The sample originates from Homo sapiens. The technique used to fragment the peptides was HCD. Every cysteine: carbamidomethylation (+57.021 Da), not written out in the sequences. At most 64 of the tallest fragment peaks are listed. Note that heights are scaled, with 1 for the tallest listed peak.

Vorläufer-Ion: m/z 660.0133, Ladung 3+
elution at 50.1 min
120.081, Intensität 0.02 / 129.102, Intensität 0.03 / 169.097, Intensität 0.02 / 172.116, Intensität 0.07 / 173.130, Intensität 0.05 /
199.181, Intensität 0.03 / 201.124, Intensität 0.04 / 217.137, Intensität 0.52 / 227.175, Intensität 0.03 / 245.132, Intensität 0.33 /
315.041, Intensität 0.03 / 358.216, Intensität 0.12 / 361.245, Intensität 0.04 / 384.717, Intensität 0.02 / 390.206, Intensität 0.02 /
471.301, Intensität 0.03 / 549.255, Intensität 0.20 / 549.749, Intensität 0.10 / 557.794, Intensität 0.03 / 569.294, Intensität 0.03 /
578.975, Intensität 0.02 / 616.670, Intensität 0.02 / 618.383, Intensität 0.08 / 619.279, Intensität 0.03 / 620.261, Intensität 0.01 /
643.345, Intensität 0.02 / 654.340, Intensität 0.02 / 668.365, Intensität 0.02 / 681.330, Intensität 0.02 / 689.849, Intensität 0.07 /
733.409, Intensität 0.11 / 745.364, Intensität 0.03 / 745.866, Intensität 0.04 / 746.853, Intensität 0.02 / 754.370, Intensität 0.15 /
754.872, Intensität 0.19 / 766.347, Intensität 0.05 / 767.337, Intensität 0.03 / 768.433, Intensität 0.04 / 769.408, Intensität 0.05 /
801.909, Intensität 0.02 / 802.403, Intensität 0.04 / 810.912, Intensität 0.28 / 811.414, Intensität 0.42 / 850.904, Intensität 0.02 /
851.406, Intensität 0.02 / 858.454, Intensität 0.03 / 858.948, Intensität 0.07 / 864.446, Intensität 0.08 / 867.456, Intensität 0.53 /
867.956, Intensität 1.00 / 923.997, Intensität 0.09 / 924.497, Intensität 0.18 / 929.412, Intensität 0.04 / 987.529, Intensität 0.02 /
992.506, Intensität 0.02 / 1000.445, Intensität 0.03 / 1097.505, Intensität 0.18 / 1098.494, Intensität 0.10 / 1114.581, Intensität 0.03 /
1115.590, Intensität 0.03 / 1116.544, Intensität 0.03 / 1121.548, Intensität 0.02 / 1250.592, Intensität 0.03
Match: MLLLEKEEQMDGTVTLK [firm, 99%]
Precursor error: +0.9 ppm
Bonds covered: 12 of 16
Protein match: DNA damage-binding protein 1 (DDB1, Q16531)
Species: Homo sapiens
Precursor neutral mass: 1977.018 Da
Stretches of unproven order: G12-V14, T15-K17
Fragment matches:
120.081, Intensität 0.02 unknown / 129.102, Intensität 0.03 y1-H2O / 169.097, Intensität 0.02 unknown / 172.116, Intensität 0.07 unknown / 173.130, Intensität 0.05 int. TV-CO /
199.181, Intensität 0.03 int. LL-CO / 201.124, Intensität 0.04 int. TV / 217.137, Intensität 0.52 a2 / 227.175, Intensität 0.03 int. LL / 245.132, Intensität 0.33 b2 /
315.041, Intensität 0.03 unknown / 358.216, Intensität 0.12 b3 / 361.245, Intensität 0.04 y3 / 384.717, Intensität 0.02 unknown / 390.206, Intensität 0.02 unknown /
471.301, Intensität 0.03 b4 / 549.255, Intensität 0.20 unknown / 549.749, Intensität 0.10 unknown / 557.794, Intensität 0.03 b9++ / 569.294, Intensität 0.03 unknown /
578.975, Intensität 0.02 unknown / 616.670, Intensität 0.02 unknown / 618.383, Intensität 0.08 y6 / 619.279, Intensität 0.03 unknown / 620.261, Intensität 0.01 unknown /
643.345, Intensität 0.02 unknown / 654.340, Intensität 0.02 precursor-NH3+++ / 668.365, Intensität 0.02 unknown / 681.330, Intensität 0.02 y12-NH3++ / 689.849, Intensität 0.07 y12++ /
733.409, Intensität 0.11 y7 / 745.364, Intensität 0.03 y13-H2O++ / 745.866, Intensität 0.04 y13-H2O++ iso1 / 746.853, Intensität 0.02 unknown / 754.370, Intensität 0.15 y13++ /
754.872, Intensität 0.19 y13++ iso1 / 766.347, Intensität 0.05 unknown / 767.337, Intensität 0.03 unknown / 768.433, Intensität 0.04 unknown / 769.408, Intensität 0.05 unknown /
801.909, Intensität 0.02 y14-H2O++ / 802.403, Intensität 0.04 y14-NH3++ / 810.912, Intensität 0.28 y14++ / 811.414, Intensität 0.42 y14++ iso1 / 850.904, Intensität 0.02 unknown /
851.406, Intensität 0.02 b15-NH3++ / 858.454, Intensität 0.03 y15-H2O++ / 858.948, Intensität 0.07 y15-NH3++ / 864.446, Intensität 0.08 y8 / 867.456, Intensität 0.53 y15++ /
867.956, Intensität 1.00 y15++ iso1 / 923.997, Intensität 0.09 y16++ / 924.497, Intensität 0.18 y16++ iso1 / 929.412, Intensität 0.04 unknown / 987.529, Intensität 0.02 unknown /
992.506, Intensität 0.02 y9 / 1000.445, Intensität 0.03 unknown / 1097.505, Intensität 0.18 unknown / 1098.494, Intensität 0.10 unknown / 1114.581, Intensität 0.03 b9 /
1115.590, Intensität 0.03 b9 iso1 / 1116.544, Intensität 0.03 unknown / 1121.548, Intensität 0.02 y10 / 1250.592, Intensität 0.03 y11